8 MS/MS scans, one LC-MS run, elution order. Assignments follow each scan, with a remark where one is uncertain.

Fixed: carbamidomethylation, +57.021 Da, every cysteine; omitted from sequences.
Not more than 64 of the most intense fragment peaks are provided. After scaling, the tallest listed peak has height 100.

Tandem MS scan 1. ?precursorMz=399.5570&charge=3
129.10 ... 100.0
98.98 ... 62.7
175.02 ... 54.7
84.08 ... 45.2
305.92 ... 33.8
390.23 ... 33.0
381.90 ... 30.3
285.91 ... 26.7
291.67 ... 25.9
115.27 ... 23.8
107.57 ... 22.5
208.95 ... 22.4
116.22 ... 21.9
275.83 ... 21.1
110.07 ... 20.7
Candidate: ASKMPLKEHR
Probability: 0.60
Observed mass: 1195.649 Da
Labelled peaks: 390.23 is y6++, 84.08 is Imm-K-NH3, 110.07 is Imm-H

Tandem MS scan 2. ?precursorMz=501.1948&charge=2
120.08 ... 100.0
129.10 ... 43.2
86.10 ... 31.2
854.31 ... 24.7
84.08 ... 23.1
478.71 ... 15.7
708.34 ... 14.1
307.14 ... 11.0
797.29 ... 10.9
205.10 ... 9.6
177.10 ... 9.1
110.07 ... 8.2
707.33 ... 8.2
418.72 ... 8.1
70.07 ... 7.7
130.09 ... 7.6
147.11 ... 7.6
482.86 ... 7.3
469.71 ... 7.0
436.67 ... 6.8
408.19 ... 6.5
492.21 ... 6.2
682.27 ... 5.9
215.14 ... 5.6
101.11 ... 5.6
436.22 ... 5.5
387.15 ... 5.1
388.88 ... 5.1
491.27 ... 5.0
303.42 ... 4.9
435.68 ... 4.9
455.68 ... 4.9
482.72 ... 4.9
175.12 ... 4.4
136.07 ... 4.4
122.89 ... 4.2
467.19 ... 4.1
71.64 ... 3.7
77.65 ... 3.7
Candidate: FGDNCTCK
Probability: 0.99
Error: +0.8 ppm
Protein's organism: Bacillus atrophaeus
Observed mass: 1000.375 Da
Labelled peaks: 147.11 is y1, 307.14 is y2, 408.19 is y3, 682.27 is y5, 797.29 is y6, 854.31 is y7, 205.10 is b2, 129.10 is y1-H2O, 130.09 is y1-NH3, 177.10 is a2, 84.08 is Imm-K-NH3, 101.11 is Imm-K, 120.08 is Imm-F

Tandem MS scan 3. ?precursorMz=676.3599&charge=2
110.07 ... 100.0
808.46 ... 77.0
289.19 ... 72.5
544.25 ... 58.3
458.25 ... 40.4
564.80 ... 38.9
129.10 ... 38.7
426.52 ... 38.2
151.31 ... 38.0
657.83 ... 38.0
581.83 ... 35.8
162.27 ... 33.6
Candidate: HKYDPSVHQLK
Probability: 0.60
Observed mass: 1350.705 Da
Labelled peaks: 808.46 is y7, 544.25 is b4, 129.10 is y1-H2O, 110.07 is Imm-H

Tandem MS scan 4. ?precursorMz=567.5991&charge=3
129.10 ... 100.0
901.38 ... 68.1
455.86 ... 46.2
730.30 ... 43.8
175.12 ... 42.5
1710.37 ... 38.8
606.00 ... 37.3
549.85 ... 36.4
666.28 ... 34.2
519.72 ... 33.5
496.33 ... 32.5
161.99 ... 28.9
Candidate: IKEYEHSCDNLHR
Probability: 0.90
Error: +1.1 ppm
Protein's organism: Bacillus atrophaeus
Observed mass: 1699.775 Da
Labelled peaks: 175.12 is y1, 901.38 is y7, 519.72 is y8++, 730.30 is y11++

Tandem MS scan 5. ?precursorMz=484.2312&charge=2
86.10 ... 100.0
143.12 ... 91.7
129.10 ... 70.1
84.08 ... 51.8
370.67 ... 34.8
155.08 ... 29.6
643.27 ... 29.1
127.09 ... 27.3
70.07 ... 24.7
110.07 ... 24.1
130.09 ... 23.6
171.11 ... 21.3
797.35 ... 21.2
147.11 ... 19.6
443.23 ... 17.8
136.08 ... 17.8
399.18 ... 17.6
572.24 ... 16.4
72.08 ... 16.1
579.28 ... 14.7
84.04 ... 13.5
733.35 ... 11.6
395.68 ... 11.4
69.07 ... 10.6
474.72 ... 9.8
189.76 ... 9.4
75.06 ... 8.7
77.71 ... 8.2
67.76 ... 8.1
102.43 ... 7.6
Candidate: GIGPAYM(+15.99)DK
Probability: 0.99
Error: -0.2 ppm
Protein's organism: Bacillus atrophaeus
Observed mass: 966.448 Da
Labelled peaks: 147.11 is y1, 572.24 is y4, 643.27 is y5, 370.67 is y6++, 797.35 is y7, 399.18 is y7++, 171.11 is b2, 129.10 is y1-H2O, 130.09 is y1-NH3, 579.28 is y5-CH4SO, 733.35 is y7-CH4SO, 143.12 is a2, 127.09 is int GP-CO, 155.08 is int GP, 70.07 is Imm-P, 84.08 is Imm-K-NH3, 86.10 is Imm-L/I, 136.08 is Imm-Y

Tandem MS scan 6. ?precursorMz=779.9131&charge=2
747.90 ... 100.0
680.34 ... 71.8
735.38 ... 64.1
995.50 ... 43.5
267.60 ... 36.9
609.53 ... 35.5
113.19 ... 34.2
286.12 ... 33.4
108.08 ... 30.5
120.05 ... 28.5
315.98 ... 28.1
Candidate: KAHNILM(+15.99)PTFSQR
Probability: 0.90
Error: +2.0 ppm
Protein's organism: Bacillus atrophaeus
Observed mass: 1557.812 Da
Labelled peaks: 735.38 is y6, 995.50 is y8, 680.34 is y11++

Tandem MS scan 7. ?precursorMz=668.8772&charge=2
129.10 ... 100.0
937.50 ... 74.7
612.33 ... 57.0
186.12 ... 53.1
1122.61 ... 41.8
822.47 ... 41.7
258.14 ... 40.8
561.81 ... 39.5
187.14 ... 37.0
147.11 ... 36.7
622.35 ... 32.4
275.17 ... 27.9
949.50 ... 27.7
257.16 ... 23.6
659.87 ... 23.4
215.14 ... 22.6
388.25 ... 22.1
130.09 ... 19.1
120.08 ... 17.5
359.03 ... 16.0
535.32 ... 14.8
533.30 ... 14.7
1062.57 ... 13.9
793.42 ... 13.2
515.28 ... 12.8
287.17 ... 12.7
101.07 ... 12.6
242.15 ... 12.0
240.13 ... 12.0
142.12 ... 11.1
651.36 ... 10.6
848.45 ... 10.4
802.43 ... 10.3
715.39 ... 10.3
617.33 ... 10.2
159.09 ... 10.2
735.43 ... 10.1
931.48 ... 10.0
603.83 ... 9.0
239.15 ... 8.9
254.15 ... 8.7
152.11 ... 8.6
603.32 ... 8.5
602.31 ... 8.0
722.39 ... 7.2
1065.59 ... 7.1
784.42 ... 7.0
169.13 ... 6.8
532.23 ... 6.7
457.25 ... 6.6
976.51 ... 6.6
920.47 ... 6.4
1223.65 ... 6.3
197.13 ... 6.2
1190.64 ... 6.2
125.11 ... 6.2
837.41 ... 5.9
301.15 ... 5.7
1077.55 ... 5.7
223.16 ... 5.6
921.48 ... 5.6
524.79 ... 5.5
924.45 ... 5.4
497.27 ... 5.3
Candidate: LTGKDSLSFLQK
Probability: 0.99
Error: +0.0 ppm
Protein's organism: Bacillus atrophaeus
Observed mass: 1335.740 Da
Labelled peaks: 147.11 is y1, 275.17 is y2, 388.25 is y3, 535.32 is y4, 622.35 is y5, 735.43 is y6, 822.47 is y7, 937.50 is y8, 1065.59 is y9, 533.30 is y9++, 1122.61 is y10, 561.81 is y10++, 1223.65 is y11, 612.33 is y11++, 215.14 is b2, 515.28 is b5, 602.31 is b6, 715.39 is b7, 802.43 is b8, 949.50 is b9, 1062.57 is b10, 1190.64 is b11, 129.10 is y1-H2O, 130.09 is y1-NH3, 257.16 is y2-H2O, 258.14 is y2-NH3, 920.47 is y8-NH3, 524.79 is y9-NH3++, 603.32 is y11-H2O++, 197.13 is b2-H2O, 254.15 is b3-H2O, 497.27 is b5-H2O, 784.42 is b8-H2O, 931.48 is b9-H2O, 187.14 is a2, 659.87 is p-H2O++, 186.12 is int GK, 242.15 is int LQ, 287.17 is int TGK, 301.15 is int GKD, 101.07 is Imm-Q, 120.08 is Imm-F, 603.83 is y11-H2O++ 13C

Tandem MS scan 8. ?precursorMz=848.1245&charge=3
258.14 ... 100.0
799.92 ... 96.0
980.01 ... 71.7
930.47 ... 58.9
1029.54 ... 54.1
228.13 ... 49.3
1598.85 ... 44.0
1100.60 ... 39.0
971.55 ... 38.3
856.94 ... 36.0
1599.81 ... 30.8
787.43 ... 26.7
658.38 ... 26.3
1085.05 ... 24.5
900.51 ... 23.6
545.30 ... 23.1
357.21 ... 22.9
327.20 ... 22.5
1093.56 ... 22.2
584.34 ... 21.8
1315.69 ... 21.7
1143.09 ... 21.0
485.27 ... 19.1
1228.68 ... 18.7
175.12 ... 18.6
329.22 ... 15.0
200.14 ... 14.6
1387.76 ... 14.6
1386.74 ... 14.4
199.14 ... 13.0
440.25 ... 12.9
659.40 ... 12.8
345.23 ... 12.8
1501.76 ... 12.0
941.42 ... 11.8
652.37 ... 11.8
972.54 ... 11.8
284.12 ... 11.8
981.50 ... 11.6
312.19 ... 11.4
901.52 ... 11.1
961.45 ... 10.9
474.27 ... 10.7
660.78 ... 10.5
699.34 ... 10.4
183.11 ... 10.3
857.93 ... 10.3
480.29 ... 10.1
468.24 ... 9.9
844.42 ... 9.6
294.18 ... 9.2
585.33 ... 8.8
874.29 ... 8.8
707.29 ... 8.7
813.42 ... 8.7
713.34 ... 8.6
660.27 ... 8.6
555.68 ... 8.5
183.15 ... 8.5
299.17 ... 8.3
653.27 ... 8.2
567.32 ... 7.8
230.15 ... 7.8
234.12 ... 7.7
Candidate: SGIVQVVFNPDASKEALEIAEGIR
Probability: 0.99
Error: +3.1 ppm
Protein's organism: Bacillus atrophaeus
Observed mass: 2541.352 Da
Labelled peaks: 175.12 is y1, 345.23 is y3, 474.27 is y4, 545.30 is y5, 658.38 is y6, 787.43 is y7, 900.51 is y8, 971.55 is y9, 1100.60 is y10, 1228.68 is y11, 1315.69 is y12, 1386.74 is y13, 1501.76 is y14, 1598.85 is y15, 799.92 is y15++, 856.94 is y16++, 930.47 is y17++, 980.01 is y18++, 1029.54 is y19++, 1093.56 is y20++, 1143.09 is y21++, 258.14 is b3, 357.21 is b4, 485.27 is b5, 584.34 is b6, 1085.05 is y20-NH3++, 468.24 is b5-NH3, 567.32 is b6-NH3, 813.42 is b16-NH3++, 230.15 is a3, 329.22 is a4, 199.14 is int VV, 200.14 is int VQ-CO, 228.13 is int VQ, 284.12 is int PDA, 327.20 is int VQV

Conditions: The sample was sourced from Bacillus atrophaeus ATCC 9372. Experimental condition: strain: ATCC 9372; material: spores; extract: SDS-PAGE single band, trypsin digest. Protease: trypsin. For these measurements the instrument was Q Exactive HF.